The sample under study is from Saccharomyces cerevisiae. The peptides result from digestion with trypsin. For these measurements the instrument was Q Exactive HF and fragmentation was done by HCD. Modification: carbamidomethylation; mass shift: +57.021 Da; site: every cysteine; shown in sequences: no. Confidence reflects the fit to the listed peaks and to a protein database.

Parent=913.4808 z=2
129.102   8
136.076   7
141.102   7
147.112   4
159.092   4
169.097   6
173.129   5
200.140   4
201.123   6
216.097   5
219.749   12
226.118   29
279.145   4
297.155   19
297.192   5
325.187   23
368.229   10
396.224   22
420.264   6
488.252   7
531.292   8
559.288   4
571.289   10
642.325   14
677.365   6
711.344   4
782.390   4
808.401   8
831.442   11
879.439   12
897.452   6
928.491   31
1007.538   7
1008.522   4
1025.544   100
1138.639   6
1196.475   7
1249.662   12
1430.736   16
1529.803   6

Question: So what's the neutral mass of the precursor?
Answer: 1824.947 Da, where the mass equals 2 times (m/z − 1.00728).

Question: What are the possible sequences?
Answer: APQVYT(+27.99)IPPPKEQMAK (85%)

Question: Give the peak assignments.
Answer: y9 1025.544 | y8 928.491 | internal PQ 226.118 | internal PQV 325.187 | b4 396.224 | b3 297.155 | y12 1430.736 | y11-H2O 1249.662 | y7 831.442 | a4 368.229 | y1-H2O 129.102 | a5 531.292 | y9-H2O 1007.538 | internal PQVY 488.252 | immonium Y 136.076 | a2 141.102 | internal PPPK 420.264 | internal PPPKEQ 677.365 | y10 1138.639 | y13 1529.803 | y2-NH3 201.123 | b2 169.097 | y2-H2O 200.140 | y9-NH3 1008.522 | y1 147.112 | b5 559.288 | internal PPKEQM 711.344 | b3-H2O 279.145

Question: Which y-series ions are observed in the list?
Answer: y1, y7, y8, y9, y10, y12 and y13.

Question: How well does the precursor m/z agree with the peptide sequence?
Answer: The theoretical m/z is 913.4795, which gives an error of +1.4 ppm.

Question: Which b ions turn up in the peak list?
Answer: b2, b3, b4 and b5.